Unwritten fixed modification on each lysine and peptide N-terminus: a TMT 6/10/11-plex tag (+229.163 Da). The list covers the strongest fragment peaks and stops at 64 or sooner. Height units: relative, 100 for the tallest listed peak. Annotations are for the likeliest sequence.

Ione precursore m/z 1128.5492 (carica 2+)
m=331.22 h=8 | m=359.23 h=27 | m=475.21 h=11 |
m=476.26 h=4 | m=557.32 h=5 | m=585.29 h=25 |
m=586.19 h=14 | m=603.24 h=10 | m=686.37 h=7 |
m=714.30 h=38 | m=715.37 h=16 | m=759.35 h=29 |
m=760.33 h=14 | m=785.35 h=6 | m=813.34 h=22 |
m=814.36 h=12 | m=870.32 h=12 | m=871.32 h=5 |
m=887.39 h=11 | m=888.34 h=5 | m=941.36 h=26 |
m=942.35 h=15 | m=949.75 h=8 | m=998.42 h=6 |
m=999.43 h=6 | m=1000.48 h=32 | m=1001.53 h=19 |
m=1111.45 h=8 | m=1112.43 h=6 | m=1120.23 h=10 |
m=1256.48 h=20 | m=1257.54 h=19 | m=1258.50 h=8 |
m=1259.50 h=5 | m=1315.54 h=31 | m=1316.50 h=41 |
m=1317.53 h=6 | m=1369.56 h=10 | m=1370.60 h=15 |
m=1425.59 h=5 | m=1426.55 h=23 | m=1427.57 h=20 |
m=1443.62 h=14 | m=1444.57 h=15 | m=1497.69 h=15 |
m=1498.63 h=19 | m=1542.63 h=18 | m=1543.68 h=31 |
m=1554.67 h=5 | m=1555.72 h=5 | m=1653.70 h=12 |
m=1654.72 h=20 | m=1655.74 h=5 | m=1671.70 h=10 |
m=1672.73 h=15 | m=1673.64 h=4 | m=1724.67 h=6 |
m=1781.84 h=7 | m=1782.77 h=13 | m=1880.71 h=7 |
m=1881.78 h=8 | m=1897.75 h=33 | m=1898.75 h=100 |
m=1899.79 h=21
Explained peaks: 603.24 -> y5; 1497.69 -> y12; 785.35 -> y13(2+) +A; 1897.75 -> y16 +VDD; 949.75 -> y16(2+); 359.23 -> b1 +E; 759.35 -> b5; 1554.67 -> b11; 1653.70 -> b12 +V; 1782.77 -> b13 +E; 585.29 -> y5-H2O; 870.32 -> y7-H2O; 1781.84 -> y15-NH3; 1880.71 -> y16-NH3; 331.22 -> a1; 760.33 -> b5 isotope; 1555.72 -> b11 isotope; 1881.78 -> y16-NH3 isotope
What it could be:
1) EVDDALVEMHWVEGQNR (confidence 90%)
Calculated mass: 2255.0844 Da
Precursor mass error: -0.2 ppm
Protein: RNA N(6)-adenosine-methyltransferase METTL16 (METTL16, Q86W50)
Protein positions: 525-541

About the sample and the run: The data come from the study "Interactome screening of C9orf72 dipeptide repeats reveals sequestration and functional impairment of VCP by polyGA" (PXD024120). Sample: Homo sapiens. Conditions of this sample: strain: HEK293T; material: cells; extract: streptavidin pull-down of biotinylated proteins; mixed conditions: BioID2 alone, BioID2-polyGP, -polyGA, -polyPA, -polyGR, -polyPR, pools. For digestion, trypsin was used. The instrument was Orbitrap Fusion Lumos, and the fragmentation method was CID. Low-resolution MS/MS; allow 0.5 m/z on fragment masses.